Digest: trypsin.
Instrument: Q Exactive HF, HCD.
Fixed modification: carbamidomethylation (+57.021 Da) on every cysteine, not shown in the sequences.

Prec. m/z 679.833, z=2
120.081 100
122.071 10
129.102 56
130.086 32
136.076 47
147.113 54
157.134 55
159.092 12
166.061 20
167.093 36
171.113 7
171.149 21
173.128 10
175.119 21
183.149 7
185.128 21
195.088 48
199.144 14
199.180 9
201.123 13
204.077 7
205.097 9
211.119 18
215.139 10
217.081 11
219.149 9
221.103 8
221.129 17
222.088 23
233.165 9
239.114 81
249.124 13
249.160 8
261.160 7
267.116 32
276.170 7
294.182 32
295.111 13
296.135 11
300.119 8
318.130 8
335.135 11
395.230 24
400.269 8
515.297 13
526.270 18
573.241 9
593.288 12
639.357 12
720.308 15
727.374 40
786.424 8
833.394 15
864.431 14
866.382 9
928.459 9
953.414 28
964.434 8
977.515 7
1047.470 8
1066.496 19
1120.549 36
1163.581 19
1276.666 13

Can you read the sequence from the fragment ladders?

The 2+ precursor ion, m/z 679.833, has neutral mass 1357.651 Da.

y series read C-terminus first; origin at water plus a proton (19.018):
y1 147.113: +128.095 = K
y2 294.182: +147.069 = F
y3 395.230: +101.048 = T
y4 526.270: +131.040 = M
y5 639.357: +113.087 = L/I
y6 786.424: +147.067 = F
y? 1120.549: +334.125 = unidentified residues
From the last y ion to the intact peptide (MH+): 238.11 = a gap that could be H + T

b series, read from the N-terminus, beginning at a proton (1.007):
b2 239.114: +238.107 = a gap that could be H + T
b3 296.135: +57.021 = G
b5 573.241: +277.106 = a gap that could be N + Y
b6 720.308: +147.067 = F
b7 833.394: +113.086 = L/I
b8 964.434: +131.040 = M
Whole peptide (MH+, less water) minus the last b ion: 376.21 = unidentified residues

Reading, N- to C-terminus: (238.107 Da)G(277.106 Da)FLMTFK (unresolved stretches are given as masses). Any L could be I.

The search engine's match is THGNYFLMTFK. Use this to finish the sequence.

238.107 Da is TH, whose residues add up to 238.107.
277.106 Da is NY, whose residues add up to 277.106.
Calculated mass 1357.649 Da; observed 1357.651 Da.

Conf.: 99%
Assigned peaks: immonium F (120.081), y1-H2O (129.102), y1-NH3 (130.086), immonium Y (136.076), y1 (147.113), int. HG-CO (167.093), int. HG (195.088), a2 (211.119), b2-H2O (221.103), int. TF-CO (221.129), int. FL-CO (233.165), b2 (239.114), int. TF (249.124), int. FL (261.160), y2-H2O (276.170), y2 (294.182), b3 (296.135), int. GNY (335.135), y3 (395.230), y4 (526.270), b5 (573.241), y5 (639.357), b6 (720.308), y6 (786.424), b7 (833.394), b8 (964.434), b9-H2O (1047.470), y9 (1120.549)